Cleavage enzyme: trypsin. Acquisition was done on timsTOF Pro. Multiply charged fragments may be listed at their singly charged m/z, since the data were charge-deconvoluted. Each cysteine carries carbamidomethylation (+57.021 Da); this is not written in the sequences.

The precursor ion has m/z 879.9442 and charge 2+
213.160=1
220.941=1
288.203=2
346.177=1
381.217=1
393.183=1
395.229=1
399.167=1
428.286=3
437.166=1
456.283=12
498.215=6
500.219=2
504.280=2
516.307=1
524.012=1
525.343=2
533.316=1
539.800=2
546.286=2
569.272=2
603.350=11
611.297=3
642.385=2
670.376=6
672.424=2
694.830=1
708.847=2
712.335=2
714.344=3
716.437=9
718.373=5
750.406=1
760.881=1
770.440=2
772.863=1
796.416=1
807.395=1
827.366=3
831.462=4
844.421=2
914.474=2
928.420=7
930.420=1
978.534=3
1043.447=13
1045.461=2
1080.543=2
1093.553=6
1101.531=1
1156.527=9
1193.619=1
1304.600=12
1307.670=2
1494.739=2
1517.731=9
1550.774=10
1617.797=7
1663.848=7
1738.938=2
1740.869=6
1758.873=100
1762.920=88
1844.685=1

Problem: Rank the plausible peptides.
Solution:
- AAVK[hydroxyisobutyryl]FLDTDTICYR	90%

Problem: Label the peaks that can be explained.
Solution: 498.215 -> y3 | 611.297 -> y4 | 827.366 -> y6 | 928.420 -> y7 | 1043.447 -> y8 | 1156.527 -> y9 | 1517.731 -> y11 | 844.421 -> y13 2+ | 456.283 -> b4 | 603.350 -> b5 | 716.437 -> b6 | 831.462 -> b7 | 428.286 -> a4 | 1758.873 -> parent

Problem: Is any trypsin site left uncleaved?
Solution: None present.

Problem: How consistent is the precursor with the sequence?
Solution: The theoretical m/z is 879.9402, which gives an error of +4.6 ppm.